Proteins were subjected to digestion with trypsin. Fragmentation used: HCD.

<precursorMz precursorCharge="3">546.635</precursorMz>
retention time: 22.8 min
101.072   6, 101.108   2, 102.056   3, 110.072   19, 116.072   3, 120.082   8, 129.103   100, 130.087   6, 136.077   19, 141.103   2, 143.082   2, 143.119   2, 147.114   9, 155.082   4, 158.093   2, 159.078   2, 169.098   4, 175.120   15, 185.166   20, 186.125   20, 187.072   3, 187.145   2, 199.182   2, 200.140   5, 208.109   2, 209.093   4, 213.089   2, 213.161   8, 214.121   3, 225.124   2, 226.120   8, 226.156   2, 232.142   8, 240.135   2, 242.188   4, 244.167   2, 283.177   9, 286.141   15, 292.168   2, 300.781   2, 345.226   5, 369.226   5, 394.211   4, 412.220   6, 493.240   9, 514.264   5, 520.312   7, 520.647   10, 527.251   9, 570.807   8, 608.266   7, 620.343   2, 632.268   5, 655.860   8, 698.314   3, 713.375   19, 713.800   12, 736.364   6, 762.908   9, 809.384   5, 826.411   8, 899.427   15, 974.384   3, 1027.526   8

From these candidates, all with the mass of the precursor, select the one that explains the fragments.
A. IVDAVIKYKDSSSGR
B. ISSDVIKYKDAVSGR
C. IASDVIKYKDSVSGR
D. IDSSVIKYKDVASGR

IVDAVIKYKDSSSGR, labeled A. Matched b and y ions: 14 for A, 3 for B, 3 for C and 3 for D.

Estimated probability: 0.99
Matched peaks: {"a2+": 185.166, "y13++": 713.375, "imm(Y)": 136.077, "y8+": 899.427, "int VDA": 286.141, "y1+": 175.120, "y5+": 493.240, "y14++": 762.908, "y2+": 232.142, "y9+": 1027.526, "y10++": 570.807, "y12++": 655.860, "b2+": 213.161, "y6+": 608.266, "y7+": 736.364, "y9++": 514.264, "y1-NH3+": 158.093, "y11++": 620.343, "imm(K)": 101.108}